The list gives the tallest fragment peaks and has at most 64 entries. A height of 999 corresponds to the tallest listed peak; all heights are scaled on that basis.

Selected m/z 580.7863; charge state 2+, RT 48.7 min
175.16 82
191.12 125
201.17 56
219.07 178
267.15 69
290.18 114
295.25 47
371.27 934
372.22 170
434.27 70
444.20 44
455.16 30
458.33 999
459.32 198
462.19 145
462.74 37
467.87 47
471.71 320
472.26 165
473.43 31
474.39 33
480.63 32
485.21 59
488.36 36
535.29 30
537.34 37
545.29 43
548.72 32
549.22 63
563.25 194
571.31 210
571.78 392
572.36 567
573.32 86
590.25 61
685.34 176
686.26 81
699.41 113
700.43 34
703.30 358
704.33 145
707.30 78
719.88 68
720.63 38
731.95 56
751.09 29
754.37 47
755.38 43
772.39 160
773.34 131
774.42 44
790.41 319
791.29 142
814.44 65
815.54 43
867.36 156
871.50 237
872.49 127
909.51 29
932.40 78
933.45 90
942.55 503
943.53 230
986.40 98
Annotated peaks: 175.16 [y1 +R] | 371.27 [y3 +PV] | 458.33 [y4 +S] | 571.31 [y5 +L] | 699.41 [y6 +Q] | 814.44 [y7 +D] | 871.50 [y8 +G] | 942.55 [y9 +A] | 471.71 [y9(2+)] | 537.34 [y10(2+) +M] | 219.07 [b2 +SM] | 290.18 [b3 +A] | 462.19 [b5 +GD] | 590.25 [b6 +Q] | 703.30 [b7 +L] | 790.41 [b8 +S] | 986.40 [b10 +PV] | 201.17 [b2-H2O] | 444.20 [b5-H2O] | 685.34 [b7-H2O] | 772.39 [b8-H2O] | 191.12 [a2] | 434.27 [a5] | 571.78 [p-H2O(2+)] | 372.22 [y3 iso1] | 459.32 [y4 iso1] | 700.43 [y6 iso1] | 704.33 [b7 iso1] | 791.29 [b8 iso1] | 815.54 [y7 iso1] | 872.49 [y8 iso1] | 943.53 [y9 iso1]
Putative IDs: {"SMAGDQLSPVR": "99%"}
PTMs: none
Formula: C47H81N15O17S
Calculated mass: 1159.5656 Da
Backbone bonds with an ion: 9 of 10
Protein match: Procollagen-proline 4-dioxygenase (AB1Y20_017205, A0AB34I7U6)
Protein positions: 361-371
Neutral mass: 1159.558 Da
Order not fixed by the main ion series: P9-V10

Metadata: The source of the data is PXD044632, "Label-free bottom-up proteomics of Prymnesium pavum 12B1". In terms of species, the sample is from Prymnesium parvum. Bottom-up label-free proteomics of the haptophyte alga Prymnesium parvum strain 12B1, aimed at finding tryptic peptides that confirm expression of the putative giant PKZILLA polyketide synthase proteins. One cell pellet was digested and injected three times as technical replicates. Conditions of this sample: strain: 12B1; material: lyophilized cell pellet; extract: tryptic peptides (urea/SDS lysate). Cleaved with trypsin. The instrument in this experiment was Orbitrap Fusion; ions were fragmented by CID. Fragment m/z values are accurate only to about 0.5.